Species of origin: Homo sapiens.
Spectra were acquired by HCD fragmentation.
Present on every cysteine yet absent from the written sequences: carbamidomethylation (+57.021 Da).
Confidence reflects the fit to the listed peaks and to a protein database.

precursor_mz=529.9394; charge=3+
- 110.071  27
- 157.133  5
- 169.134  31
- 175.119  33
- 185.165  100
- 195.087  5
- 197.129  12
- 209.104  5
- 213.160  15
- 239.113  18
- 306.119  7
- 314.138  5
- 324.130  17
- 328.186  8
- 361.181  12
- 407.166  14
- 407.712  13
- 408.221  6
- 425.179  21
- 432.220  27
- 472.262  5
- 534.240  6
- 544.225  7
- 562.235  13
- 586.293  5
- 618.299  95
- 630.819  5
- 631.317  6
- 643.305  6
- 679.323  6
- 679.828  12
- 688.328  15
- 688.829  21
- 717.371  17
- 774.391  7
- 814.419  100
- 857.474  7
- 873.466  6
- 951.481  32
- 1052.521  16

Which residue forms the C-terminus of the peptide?
Arginine (R).

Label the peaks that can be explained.
175.119 = y1 +R, 361.181 = y3 +GE, 432.220 = y4 +A, 618.299 = y5 +W, 717.371 = y6 +V, 814.419 = y7 +P, 407.712 = y7^2, 951.481 = y8 +H, 1052.521 = y9 +T, 630.819 = y11^2 +AH, 688.328 = y12^2 +D, 213.160 = b2 +LV, 328.186 = b3 +D, 774.391 = b7, 586.293 = y10-H2O^2, 679.323 = y12-H2O^2, 185.165 = a2, 169.134 = internal-PV-CO, 197.129 = internal-PV, 209.104 = internal-AH, 239.113 = internal-HT, 324.130 = internal-DAH, 425.179 = internal-DAHT, 110.071 = immonium H, 631.317 = y11^2+i, 688.829 = y12^2+i

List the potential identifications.
* LVDAHTHPVWAGER | 0.99

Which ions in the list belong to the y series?
y1, y3, y4, y5, y6, y7, y8, y9, y11 and y12.